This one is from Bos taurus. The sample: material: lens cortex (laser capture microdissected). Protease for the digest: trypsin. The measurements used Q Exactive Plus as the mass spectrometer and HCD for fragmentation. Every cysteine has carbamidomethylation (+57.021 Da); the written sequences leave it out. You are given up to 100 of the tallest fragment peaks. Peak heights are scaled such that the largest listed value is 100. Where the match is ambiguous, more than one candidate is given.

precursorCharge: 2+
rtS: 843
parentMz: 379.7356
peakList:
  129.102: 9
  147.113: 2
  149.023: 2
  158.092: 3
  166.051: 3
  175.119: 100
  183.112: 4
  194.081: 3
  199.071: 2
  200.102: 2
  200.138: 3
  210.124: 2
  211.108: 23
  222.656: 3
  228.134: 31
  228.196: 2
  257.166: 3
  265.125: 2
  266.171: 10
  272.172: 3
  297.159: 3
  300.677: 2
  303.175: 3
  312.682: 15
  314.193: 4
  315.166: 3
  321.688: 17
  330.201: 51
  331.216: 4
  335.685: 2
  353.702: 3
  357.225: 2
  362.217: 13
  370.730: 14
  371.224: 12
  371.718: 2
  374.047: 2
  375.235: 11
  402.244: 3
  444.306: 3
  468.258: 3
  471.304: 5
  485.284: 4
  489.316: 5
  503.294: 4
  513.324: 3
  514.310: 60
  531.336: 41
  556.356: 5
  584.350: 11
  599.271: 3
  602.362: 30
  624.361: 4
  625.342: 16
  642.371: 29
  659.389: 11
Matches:
  VGGTLRR, probability 35%
  GVALSRR, probability 20%
Observed mass: 757.457 Da
Explained peaks under the best match: a(2) 129.102; y(1)-NH3 158.092; y(1) 175.119; b(4)-H2O 297.159; y(2)-NH3 314.193; b(4) 315.166; y(6)-NH3++ 321.688; y(6)++ 330.201; y(2) 331.216; precursor-H2O++ 370.730; precursor-NH3++ 371.224; y(3) 444.306; a(6) 556.356; b(6) 584.350; y(5) 602.362; y(6)-NH3 642.371; y(6) 659.389